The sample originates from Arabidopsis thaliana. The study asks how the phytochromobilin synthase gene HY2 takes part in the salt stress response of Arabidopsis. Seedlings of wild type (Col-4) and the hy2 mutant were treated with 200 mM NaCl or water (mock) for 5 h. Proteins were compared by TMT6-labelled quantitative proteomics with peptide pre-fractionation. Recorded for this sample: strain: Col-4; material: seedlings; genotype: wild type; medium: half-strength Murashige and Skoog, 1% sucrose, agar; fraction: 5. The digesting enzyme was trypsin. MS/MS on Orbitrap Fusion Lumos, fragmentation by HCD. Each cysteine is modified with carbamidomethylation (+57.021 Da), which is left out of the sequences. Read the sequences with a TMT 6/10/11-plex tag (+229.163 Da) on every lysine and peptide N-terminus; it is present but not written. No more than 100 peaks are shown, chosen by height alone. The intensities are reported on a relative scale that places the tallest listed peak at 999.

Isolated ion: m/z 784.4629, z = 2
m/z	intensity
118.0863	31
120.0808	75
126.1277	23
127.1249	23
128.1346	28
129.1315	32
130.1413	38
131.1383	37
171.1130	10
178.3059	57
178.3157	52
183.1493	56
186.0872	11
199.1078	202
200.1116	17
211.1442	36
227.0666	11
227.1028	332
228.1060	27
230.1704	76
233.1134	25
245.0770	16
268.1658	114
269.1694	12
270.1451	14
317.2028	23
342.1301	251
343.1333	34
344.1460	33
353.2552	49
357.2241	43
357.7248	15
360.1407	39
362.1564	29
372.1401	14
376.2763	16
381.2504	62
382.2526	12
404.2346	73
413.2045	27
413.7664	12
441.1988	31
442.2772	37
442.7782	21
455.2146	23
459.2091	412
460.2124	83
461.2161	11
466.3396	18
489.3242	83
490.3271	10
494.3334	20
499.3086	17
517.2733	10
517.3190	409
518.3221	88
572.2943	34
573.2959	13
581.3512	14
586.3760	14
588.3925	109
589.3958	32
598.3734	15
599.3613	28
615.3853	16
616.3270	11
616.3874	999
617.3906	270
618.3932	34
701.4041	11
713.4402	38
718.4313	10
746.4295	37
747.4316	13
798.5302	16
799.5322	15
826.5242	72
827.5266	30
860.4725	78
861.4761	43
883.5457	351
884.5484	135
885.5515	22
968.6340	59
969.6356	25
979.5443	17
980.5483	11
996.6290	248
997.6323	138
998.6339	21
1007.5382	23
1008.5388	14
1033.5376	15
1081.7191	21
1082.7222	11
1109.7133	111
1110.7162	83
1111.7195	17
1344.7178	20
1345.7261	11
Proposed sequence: SSLVPIGLLPEDV
How sure: secure
Mods: only the fixed ones | Molecular formula: C69[13C]4H123N14[15N]O22 | Monoisotopic mass: 1566.9072 Da | Share of listed intensity explained: 87% | Bonds covered: 12 of 12 | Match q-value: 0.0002 | Observed mass: 1566.911 Da | Residues whose order the peaks leave open: none
Explained peaks: 118.0863 (y_1), 126.1277 (reporter), 127.1249 (reporter), 128.1346 (reporter), 129.1315 (reporter), 130.1413 (reporter), 131.1383 (reporter), 171.1130 (internal-IG), 183.1493 (internal-PI-CO), 199.1078 (internal-PE-CO), 200.1116 (internal-PE-CO isotope), 211.1442 (internal-PI), 227.0666 (internal-ED-H2O), 227.1028 (internal-PE), 228.1060 (internal-PE isotope), 230.1704 (whole tag), 233.1134 (y_2), 245.0770 (internal-ED), 268.1658 (internal-PIG), 269.1694 (internal-PIG isotope), 317.2028 (b_1), 342.1301 (internal-PED), 343.1333 (internal-PED isotope), 344.1460 (y_3-H2O), 362.1564 (y_3), 381.2504 (internal-PIGL), 382.2526 (internal-PIGL isotope), 404.2346 (b_2), 441.1988 (y_4-H2O), 455.2146 (internal-LPED), 459.2091 (y_4), 460.2124 (y_4 isotope), 461.2161 (y_4 2nd isotope), 489.3242 (a_3), 490.3271 (a_3 isotope), 494.3334 (internal-PIGLL), 499.3086 (b_3-H2O), 517.3190 (b_3), 518.3221 (b_3 isotope), 572.2943 (y_5), 573.2959 (y_5 isotope), 588.3925 (a_4), 589.3958 (a_4 isotope), 598.3734 (b_4-H2O), 616.3874 (b_4), 617.3906 (b_4 isotope), 618.3932 (b_4 2nd isotope), 713.4402 (b_5), 798.5302 (a_6), 799.5322 (a_6 isotope), 826.5242 (b_6), 827.5266 (b_6 isotope), 883.5457 (b_7), 884.5484 (b_7 isotope), 885.5515 (b_7 2nd isotope), 968.6340 (a_8), 969.6356 (a_8 isotope), 996.6290 (b_8), 997.6323 (b_8 isotope), 998.6339 (b_8 2nd isotope), 1081.7191 (a_9), 1082.7222 (a_9 isotope), 1109.7133 (b_9), 1110.7162 (b_9 isotope), 1111.7195 (b_9 2nd isotope)